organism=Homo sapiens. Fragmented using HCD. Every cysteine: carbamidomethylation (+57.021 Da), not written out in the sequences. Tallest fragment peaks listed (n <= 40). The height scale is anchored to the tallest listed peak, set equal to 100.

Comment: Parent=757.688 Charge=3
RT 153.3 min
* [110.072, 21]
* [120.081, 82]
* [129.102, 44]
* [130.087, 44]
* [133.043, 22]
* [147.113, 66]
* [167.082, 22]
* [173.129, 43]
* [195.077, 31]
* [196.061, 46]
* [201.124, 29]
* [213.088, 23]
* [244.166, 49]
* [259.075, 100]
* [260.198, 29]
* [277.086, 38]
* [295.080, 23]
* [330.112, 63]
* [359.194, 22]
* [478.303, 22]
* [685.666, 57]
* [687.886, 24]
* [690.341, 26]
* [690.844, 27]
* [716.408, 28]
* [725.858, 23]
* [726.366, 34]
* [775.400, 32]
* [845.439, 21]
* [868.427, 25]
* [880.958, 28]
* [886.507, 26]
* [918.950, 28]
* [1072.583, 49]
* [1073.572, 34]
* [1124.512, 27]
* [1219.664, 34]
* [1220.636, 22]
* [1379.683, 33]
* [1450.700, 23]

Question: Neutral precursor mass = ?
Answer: Neutral mass: 2270.042 Da; formula: (m/z − 1.00728) × 3.

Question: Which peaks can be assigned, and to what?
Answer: 147.113 = y1 +K | 260.198 = y2 +L | 478.303 = y4 +AF | 716.408 = y6 +HT | 886.507 = y8 +GI | 1072.583 = y10 +GE | 1219.664 = y11 +F | 1379.683 = y12 +C | 690.341 = y12++ | 1450.700 = y13 +A | 725.858 = y13++ | 775.400 = y14++ +V | 868.427 = y16++ +GE | 918.950 = y17++ +T | 277.086 = b2 +EM[+15.9949] | 129.102 = y1-H2O | 130.087 = y1-NH3 | 213.088 = b2-CH4SO | 259.075 = b2-H2O | 330.112 = b3-H2O | 110.072 = immonium H | 120.081 = immonium F | 133.043 = immonium C(cam) | 690.844 = y12++ 13C | 726.366 = y13++ 13C

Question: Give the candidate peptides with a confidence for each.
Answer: EM[+15.9949]ASTGEVACFGEGIHTAFLK, confident